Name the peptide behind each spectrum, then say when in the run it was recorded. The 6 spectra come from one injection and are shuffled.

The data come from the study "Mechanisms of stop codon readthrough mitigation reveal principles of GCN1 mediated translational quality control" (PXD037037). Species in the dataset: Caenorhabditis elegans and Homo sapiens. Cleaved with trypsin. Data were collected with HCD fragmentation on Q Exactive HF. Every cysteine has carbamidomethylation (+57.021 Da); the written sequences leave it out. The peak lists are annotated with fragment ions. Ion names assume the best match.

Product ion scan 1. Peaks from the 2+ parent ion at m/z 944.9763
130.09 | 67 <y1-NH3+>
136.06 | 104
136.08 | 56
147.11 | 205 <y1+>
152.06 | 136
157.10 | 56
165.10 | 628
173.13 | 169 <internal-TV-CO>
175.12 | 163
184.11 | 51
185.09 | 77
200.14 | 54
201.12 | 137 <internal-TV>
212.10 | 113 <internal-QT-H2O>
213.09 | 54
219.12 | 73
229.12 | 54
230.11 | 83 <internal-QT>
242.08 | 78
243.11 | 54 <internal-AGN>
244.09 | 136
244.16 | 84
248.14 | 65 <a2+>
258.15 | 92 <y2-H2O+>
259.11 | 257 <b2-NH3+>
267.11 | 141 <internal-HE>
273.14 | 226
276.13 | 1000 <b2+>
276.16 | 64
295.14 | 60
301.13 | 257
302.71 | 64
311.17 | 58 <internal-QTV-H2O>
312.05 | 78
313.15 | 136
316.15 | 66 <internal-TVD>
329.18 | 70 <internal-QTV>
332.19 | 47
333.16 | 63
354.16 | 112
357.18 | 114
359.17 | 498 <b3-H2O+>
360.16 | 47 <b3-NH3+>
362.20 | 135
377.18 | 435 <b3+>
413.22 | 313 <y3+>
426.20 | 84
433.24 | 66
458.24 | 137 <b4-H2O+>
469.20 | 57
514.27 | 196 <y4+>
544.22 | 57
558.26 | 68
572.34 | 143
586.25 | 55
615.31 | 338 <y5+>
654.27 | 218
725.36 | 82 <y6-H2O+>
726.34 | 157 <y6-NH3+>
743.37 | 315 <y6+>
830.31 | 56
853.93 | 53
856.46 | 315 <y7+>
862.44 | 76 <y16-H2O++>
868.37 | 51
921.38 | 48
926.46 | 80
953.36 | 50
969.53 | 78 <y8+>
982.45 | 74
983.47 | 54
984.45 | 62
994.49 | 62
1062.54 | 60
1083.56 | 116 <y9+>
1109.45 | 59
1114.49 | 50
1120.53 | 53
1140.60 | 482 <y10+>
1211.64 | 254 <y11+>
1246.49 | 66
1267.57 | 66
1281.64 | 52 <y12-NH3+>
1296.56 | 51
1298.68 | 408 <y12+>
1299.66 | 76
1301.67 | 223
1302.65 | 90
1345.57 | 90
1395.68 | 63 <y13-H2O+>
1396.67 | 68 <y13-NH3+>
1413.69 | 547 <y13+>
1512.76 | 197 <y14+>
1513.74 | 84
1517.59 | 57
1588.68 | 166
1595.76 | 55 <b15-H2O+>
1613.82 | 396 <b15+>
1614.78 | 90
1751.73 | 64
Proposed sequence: FQTVDSAGNLIQTTHEK, very strong, 99%
Elution time: 82.5 minutes

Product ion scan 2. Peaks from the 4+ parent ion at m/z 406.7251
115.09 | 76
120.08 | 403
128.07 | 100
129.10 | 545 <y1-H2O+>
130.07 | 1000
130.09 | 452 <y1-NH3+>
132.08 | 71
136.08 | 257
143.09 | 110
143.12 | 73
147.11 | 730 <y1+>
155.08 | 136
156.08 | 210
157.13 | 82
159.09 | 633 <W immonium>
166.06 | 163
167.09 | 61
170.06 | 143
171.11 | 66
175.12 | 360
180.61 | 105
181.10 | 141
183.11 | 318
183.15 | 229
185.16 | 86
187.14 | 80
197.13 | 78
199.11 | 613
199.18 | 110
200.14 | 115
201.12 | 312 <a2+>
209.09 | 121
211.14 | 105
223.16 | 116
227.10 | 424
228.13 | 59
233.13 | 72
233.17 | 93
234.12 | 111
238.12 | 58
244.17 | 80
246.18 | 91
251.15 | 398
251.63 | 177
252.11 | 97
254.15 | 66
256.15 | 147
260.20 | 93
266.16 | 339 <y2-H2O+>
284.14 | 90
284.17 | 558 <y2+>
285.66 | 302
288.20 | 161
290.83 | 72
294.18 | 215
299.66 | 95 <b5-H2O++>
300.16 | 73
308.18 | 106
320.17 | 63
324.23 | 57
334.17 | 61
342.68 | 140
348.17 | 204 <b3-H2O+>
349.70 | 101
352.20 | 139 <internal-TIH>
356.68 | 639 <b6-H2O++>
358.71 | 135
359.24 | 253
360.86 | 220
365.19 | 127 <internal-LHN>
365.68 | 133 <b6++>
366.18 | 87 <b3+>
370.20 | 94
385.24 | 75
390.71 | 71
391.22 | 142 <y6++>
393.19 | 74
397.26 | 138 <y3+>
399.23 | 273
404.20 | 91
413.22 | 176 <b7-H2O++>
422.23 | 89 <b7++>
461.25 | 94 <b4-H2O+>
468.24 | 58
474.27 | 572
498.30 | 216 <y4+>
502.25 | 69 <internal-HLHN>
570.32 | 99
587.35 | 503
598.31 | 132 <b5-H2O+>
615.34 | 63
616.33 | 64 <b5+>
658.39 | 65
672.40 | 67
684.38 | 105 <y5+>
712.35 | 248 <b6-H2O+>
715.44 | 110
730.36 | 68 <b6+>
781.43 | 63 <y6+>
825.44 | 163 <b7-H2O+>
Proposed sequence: EVHLHNLPWTIHK, very strong, 99%
Elution time: 82.0 minutes

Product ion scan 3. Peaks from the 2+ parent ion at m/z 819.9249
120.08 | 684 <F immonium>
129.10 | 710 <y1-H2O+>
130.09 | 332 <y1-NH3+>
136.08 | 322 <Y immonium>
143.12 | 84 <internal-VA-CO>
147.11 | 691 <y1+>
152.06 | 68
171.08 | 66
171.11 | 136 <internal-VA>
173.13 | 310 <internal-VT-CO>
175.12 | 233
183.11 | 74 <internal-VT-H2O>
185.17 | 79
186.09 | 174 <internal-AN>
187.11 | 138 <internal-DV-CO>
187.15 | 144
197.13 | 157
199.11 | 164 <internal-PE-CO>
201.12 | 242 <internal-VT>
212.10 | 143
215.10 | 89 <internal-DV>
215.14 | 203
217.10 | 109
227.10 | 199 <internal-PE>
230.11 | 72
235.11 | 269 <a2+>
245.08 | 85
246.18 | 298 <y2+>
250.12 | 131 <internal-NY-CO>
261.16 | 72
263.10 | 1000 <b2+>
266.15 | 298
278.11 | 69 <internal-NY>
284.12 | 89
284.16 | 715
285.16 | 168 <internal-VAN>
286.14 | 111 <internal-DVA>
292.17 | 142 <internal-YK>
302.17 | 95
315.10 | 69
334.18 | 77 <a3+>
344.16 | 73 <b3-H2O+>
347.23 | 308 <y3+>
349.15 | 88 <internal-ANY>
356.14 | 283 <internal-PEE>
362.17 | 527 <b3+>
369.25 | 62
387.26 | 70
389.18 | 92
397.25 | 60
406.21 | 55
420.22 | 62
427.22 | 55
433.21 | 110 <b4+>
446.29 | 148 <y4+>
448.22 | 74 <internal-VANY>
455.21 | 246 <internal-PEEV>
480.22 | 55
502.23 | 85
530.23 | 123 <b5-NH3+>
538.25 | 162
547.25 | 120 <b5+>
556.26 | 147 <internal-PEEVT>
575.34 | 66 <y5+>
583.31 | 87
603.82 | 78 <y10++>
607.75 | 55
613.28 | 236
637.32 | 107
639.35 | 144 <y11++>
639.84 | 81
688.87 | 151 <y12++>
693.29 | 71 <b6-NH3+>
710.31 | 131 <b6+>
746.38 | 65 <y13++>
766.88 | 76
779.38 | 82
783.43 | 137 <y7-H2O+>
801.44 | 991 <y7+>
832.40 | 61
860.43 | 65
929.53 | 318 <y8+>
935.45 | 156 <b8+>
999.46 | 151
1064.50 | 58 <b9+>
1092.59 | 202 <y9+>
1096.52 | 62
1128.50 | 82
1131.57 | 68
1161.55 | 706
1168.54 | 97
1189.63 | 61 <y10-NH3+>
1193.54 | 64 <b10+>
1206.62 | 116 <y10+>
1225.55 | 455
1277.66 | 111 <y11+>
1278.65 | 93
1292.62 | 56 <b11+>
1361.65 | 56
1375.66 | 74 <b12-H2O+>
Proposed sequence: FDVANYKPEEVTVK, very strong, 99%
Elution time: 90.3 minutes

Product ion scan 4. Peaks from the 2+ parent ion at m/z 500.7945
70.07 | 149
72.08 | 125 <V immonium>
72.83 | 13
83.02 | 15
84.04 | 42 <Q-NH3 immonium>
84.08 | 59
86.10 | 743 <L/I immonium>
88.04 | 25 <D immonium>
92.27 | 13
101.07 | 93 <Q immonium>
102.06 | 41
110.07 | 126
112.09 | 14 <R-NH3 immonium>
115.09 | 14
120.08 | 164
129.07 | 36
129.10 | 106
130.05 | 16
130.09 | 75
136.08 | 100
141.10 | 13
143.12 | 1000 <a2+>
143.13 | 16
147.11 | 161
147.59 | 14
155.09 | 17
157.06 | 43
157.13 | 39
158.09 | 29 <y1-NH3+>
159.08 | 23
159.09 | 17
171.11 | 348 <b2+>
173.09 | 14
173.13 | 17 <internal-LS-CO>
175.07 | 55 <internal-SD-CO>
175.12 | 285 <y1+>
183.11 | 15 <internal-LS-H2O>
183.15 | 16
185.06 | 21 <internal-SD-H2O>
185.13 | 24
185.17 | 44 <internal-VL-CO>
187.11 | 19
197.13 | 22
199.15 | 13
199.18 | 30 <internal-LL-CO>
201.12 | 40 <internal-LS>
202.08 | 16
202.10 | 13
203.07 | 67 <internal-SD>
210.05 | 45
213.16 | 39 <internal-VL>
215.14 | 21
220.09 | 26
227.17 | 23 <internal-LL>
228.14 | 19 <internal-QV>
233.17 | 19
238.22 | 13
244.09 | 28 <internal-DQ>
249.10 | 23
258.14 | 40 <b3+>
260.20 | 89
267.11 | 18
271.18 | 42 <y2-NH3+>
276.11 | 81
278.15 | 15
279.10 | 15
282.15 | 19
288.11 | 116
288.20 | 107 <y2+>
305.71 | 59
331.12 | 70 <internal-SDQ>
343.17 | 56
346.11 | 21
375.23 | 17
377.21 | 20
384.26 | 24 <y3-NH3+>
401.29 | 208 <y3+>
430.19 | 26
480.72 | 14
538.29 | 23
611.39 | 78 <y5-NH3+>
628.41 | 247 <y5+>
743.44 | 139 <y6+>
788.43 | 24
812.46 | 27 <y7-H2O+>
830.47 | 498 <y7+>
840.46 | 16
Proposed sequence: GLSDQVLLR, very strong, 99%
Elution time: 88.2 minutes

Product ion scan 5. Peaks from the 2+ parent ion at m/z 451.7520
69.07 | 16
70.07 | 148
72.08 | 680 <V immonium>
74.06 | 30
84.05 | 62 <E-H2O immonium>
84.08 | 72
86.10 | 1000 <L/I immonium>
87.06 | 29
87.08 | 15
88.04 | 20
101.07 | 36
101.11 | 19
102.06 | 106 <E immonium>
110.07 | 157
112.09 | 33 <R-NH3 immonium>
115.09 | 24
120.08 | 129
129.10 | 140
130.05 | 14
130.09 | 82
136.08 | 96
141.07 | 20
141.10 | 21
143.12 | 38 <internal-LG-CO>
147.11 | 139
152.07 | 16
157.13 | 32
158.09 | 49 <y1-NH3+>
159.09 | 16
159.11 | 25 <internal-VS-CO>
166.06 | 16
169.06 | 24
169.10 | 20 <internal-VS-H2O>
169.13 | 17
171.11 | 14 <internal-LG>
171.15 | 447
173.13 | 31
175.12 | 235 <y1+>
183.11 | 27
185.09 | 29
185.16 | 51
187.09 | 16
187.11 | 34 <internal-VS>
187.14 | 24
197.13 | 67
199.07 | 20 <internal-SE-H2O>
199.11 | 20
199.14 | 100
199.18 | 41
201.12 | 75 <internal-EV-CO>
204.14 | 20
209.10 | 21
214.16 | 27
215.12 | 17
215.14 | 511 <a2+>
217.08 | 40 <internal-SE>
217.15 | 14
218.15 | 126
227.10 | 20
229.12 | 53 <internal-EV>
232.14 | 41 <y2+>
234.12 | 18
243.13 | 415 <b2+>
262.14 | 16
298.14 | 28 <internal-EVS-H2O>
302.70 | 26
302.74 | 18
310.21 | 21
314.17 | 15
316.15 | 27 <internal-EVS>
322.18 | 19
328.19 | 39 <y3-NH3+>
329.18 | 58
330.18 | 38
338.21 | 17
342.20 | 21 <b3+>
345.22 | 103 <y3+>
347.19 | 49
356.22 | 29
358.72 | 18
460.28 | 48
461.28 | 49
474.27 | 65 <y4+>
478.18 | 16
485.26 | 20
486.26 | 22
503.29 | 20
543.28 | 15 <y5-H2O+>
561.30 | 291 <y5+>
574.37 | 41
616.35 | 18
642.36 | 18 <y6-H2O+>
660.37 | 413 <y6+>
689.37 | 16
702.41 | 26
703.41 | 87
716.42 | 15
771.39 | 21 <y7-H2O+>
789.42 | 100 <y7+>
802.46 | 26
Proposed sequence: LEVSELGR, very strong, 99%
Elution time: 63.8 minutes

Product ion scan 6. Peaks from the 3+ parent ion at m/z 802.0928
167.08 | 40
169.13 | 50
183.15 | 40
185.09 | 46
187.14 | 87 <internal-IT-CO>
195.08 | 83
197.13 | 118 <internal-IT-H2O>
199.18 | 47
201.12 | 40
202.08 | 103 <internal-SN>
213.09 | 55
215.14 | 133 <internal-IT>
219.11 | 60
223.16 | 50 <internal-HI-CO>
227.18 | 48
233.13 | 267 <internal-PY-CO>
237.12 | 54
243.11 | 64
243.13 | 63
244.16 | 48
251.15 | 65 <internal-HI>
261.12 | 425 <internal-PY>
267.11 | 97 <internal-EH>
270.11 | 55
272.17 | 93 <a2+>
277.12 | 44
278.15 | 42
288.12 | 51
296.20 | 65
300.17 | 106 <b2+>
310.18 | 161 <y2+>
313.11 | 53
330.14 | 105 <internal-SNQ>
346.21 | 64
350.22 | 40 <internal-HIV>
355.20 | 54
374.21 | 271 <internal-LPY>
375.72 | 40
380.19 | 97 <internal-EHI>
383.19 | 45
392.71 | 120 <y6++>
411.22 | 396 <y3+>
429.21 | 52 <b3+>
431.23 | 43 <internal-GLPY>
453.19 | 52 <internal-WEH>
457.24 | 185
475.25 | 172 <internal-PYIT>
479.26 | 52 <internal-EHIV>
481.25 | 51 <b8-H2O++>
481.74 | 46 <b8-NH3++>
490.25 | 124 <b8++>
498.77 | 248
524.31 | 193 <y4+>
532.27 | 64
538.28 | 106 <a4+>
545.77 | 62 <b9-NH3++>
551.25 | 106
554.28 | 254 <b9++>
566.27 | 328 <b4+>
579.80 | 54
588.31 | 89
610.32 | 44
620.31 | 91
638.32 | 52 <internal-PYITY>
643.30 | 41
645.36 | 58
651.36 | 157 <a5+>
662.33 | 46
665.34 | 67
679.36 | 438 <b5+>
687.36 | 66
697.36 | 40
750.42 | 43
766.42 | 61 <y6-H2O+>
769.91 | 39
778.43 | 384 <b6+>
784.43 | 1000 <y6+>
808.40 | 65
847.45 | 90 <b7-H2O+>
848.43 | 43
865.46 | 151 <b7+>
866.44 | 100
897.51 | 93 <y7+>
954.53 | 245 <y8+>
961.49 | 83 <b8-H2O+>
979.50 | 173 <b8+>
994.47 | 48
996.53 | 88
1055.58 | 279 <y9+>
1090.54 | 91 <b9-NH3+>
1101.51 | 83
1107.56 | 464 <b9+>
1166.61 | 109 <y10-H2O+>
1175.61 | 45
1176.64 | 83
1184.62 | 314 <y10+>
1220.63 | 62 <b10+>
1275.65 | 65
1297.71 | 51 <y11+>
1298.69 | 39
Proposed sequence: LWEHIVSNQIETGLPYITYK, very strong, 99%
Elution time: 141.1 minutes